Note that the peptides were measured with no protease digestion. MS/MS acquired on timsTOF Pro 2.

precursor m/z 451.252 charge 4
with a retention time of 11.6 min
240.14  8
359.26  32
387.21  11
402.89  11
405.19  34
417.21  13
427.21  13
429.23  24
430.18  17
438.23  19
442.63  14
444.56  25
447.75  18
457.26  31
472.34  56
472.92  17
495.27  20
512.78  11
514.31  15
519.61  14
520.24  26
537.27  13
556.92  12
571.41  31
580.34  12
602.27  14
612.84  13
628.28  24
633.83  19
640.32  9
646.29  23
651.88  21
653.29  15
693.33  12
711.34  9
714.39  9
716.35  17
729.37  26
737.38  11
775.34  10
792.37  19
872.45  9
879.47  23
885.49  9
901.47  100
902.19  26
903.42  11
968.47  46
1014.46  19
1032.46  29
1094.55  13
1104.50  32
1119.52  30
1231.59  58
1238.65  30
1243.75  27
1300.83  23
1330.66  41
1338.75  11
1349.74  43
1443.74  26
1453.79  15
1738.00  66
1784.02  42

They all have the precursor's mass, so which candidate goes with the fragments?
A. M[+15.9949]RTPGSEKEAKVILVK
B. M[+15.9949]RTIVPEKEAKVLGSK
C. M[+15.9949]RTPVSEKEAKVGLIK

A fits best. Matching b and y ions: 13 for A, 2 for B and 2 for C.

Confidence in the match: 99%
Assigned peaks: 1231.59 [b11], 472.34 [y4], 968.47 [b9-CH4SO], 1330.66 [b12], 405.19 [b3], 359.26 [y3], 571.41 [y5], 1032.46 [b9], 1243.75 [y11], 1443.74 [b13], 628.28 [b6-H2O], 646.29 [b6], 495.27 [b5-CH4SO], 1014.46 [b9-H2O], 519.61 [b14^3], 903.42 [b8], 775.34 [b7], 711.34 [b7-CH4SO]